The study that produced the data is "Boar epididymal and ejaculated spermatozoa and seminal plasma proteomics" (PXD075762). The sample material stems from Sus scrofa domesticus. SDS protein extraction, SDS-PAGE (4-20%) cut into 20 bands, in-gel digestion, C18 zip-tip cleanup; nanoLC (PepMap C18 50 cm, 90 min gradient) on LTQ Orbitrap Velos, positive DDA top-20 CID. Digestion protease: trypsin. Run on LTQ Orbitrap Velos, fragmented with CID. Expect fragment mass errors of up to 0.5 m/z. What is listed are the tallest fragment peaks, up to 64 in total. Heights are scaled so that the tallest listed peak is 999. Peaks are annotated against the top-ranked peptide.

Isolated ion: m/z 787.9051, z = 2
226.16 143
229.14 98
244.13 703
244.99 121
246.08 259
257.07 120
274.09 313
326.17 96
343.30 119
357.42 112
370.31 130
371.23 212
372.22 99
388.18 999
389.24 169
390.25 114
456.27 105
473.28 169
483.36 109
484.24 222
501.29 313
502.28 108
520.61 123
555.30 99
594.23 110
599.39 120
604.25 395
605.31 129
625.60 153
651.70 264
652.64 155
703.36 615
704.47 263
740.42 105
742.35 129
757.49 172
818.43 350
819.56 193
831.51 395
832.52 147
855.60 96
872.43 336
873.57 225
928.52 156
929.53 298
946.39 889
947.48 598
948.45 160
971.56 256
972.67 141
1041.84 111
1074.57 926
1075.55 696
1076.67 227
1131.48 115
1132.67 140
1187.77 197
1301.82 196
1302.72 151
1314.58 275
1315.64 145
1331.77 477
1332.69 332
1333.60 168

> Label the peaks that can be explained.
{"y2 +PK": 244.13, "y5 +C[Carbamidomethyl]SL": 604.25, "y6 +V": 703.36, "y7 +D": 818.43, "y8 +Q": 946.39, "y9 +K": 1074.57, "y10 +I": 1187.77, "y11 +N": 1301.82, "b2 +C[Carbamidomethyl]L": 274.09, "b3 +N": 388.18, "b4 +I": 501.29, "b6 +KQ": 757.49, "b7 +D": 872.43, "b8 +V": 971.56, "b9 +C[Carbamidomethyl]": 1131.48, "b11 +SL": 1331.77, "y2-H2O": 226.16, "b3-NH3": 371.23, "b4-NH3": 484.24, "b6-NH3": 740.42, "b11-NH3": 1314.58, "a2": 246.08, "a4": 473.28, "b3 isotope": 389.24, "b4 isotope": 502.28, "y5 isotope": 605.31, "y6 isotope": 704.47, "y7 isotope": 819.56, "b7 isotope": 873.57, "y8 isotope": 947.48, "b8 isotope": 972.67, "y9 isotope": 1075.55, "y11 isotope": 1302.72, "b11-NH3 isotope": 1315.64, "b11 isotope": 1332.69}

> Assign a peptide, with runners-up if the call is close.
C[Carbamidomethyl]LNIKQDVC[Carbamidomethyl]SLPK
Probability correct: 99%
Other contenders: none close

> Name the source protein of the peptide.
Pancreatic trypsin inhibitor (PTI, A0A8D0PCG2), residues 126 to 138 (shared; other genes: 6).

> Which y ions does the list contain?
y2, y5, y6, y7, y8, y9, y10 and y11.